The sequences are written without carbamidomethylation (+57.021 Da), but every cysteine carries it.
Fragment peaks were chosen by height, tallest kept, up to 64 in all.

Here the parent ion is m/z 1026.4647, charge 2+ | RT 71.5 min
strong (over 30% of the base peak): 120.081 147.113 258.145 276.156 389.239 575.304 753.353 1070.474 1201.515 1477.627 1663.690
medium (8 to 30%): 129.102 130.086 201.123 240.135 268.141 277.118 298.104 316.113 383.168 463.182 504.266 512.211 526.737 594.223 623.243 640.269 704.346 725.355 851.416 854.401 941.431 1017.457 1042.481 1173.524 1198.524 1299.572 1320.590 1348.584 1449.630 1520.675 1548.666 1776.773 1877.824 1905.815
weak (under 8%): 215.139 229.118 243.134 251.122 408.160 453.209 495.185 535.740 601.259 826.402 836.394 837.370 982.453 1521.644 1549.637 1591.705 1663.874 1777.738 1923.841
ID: (pyro)-QRDEQLTSEMFEADLEK
Probability: 99%
Close rivals: n/a
Modified residues: cyclisation to pyroglutamate on the N-terminus
Formula: C86H134N22O34S
Calculated monoisotopic mass: 2050.9154 Da
Error: -0.2 ppm
Intensity explained: 94%
From protein: G kinase-anchoring protein 1 (GKAP1, Q5VSY0)
Protein positions: 116-132
Measured neutral mass: 2050.915 Da
Order not fixed by the main ion series: Q1-R2
Identified fragments:
- y1, 147.11
- y2, 276.16
- y3, 389.24
- y4, 504.27
- y5, 575.30
- y6, 704.35
- y7, 851.42
- y8, 982.45
- y10, 1198.52
- y11, 1299.57
- b2, 268.14
- b3, 383.17
- b4, 512.21
- b5, 640.27
- b6, 753.35
- b7, 854.40
- b8, 941.43
- b9, 1070.47
- b9^2+, 535.74
- b10, 1201.52
- b10^2+, 601.26
- b11, 1348.58
- b12, 1477.63
- b13, 1548.67
- b14, 1663.69
- b15, 1776.77
- b16, 1905.82
- y1-H2O, 129.10
- y1-NH3, 130.09
- y2-H2O, 258.15
- b4-NH3, 495.19
- b5-NH3, 623.24
- b7-H2O, 836.39
- b7-NH3, 837.37
- b9-H2O^2+, 526.74
- a6, 725.36
- a7, 826.40
- a9, 1042.48
- a10, 1173.52
- a11, 1320.59
- a12, 1449.63
- a13, 1520.68
- a16, 1877.82
- prec-H2O^2+, 1017.46
- internal-DL-CO, 201.12
- internal-LT, 215.14
- internal-DL, 229.12
- internal-LE, 243.13
- internal-FE, 277.12
- internal-EAD-H2O, 298.10
- internal-EAD, 316.11
- internal-EMF, 408.16
- internal-FEAD, 463.18
- F immonium, 120.08

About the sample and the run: Taxonomy: Homo sapiens. Experimental condition: clinical group: histologically normal; time: adult; material: testis; extract: basic reversed-phase peptide fractionation; method: basic reversed-phase fractionation, LTQ Orbitrap Elite; fraction: 19. The enzyme used for digestion was trypsin. Dissociation method: HCD.